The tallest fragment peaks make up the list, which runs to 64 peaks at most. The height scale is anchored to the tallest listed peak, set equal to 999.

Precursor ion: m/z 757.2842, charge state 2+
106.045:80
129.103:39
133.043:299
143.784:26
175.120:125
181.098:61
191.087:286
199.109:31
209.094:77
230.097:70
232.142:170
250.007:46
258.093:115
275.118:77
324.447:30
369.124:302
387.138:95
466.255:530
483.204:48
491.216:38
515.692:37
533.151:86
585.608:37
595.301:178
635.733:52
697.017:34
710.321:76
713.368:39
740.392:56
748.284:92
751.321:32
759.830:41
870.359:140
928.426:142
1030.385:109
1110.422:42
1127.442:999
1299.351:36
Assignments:
mz,ion
1127.44,y9
466.26,y4
369.12,b3-H2O
133.04,immonium C(cam)
595.30,y5
232.14,y2
870.36,y7
175.12,y1
258.09,internal PC[Carbamidomethyl]
1030.39,y8
387.14,b3
748.28,parent-H2O 2+
533.15,internal PC[Carbamidomethyl]C[Carbamidomethyl]D
209.09,b2-H2O
710.32,y6
230.10,internal PC[Carbamidomethyl]-CO
635.73,y10-NH3 2+
1110.42,y9-NH3
515.69,y8 2+
199.11,a2
Suggested sequence: EPC[Carbamidomethyl]PC[Carbamidomethyl]C[Carbamidomethyl]DEPHGR (confidence 99%)
Modified residues: carbamidomethylation on C3, carbamidomethylation on C5 and carbamidomethylation on C6
Error: -0.4 ppm
Backbone bonds with an ion: 8 of 11
From protein: 4'-phosphopantetheinyl transferase sfp (sfp1, A0ABY3YVD2)
Species: Streptomyces rimosus
Measured neutral mass: 1512.554 Da
Order not fixed by the main ion series: E1-C3, P9-H10

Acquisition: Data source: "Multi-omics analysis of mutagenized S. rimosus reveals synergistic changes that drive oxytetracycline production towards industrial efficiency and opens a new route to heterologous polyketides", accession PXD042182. Organism of origin: Streptomyces rimosus subsp. rimosus. Sample details: material: cells. Protease for the digest: trypsin. Data were collected on Q Exactive HF. The peak lists were processed by MaxQuant, which moves fragments of known charge to their 1+ m/z.